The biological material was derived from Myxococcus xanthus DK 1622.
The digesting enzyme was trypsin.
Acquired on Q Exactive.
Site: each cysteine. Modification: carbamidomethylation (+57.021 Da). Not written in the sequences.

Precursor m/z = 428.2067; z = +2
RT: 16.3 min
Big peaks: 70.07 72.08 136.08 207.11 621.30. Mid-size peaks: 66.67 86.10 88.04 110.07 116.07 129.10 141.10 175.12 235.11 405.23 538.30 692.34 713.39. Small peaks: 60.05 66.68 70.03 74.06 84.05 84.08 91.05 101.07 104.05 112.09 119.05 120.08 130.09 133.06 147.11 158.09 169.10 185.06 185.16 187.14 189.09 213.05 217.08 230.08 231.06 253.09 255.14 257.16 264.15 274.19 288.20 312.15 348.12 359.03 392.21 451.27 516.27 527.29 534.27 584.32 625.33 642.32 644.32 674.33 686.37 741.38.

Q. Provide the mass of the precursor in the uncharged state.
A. 854.399 Da. Working: subtract the proton mass 1.00728 from the m/z, then multiply by 2.

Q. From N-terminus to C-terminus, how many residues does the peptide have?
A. Its length is 7 residues.

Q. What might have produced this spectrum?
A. YASEMVR, probability 99%

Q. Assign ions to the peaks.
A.
immonium S 60.05
immonium V 72.08
immonium E-18 84.05
immonium M 104.05
immonium R-17 112.09
immonium Y 136.08
y1-17 158.09
y1 175.12
int SE-28 189.09
a2 207.11
int SE 217.08
b2 235.11
y2-17 257.16
y2 274.19
int SEM 348.12
y3 405.23
y4 534.27
y5 621.30
y6-18 674.33
y6 692.34

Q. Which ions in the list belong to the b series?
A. b2.

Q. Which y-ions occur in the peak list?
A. y1, y2, y3, y4, y5 and y6.

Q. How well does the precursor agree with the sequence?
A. Computed m/z 428.2051, giving +3.7 ppm error.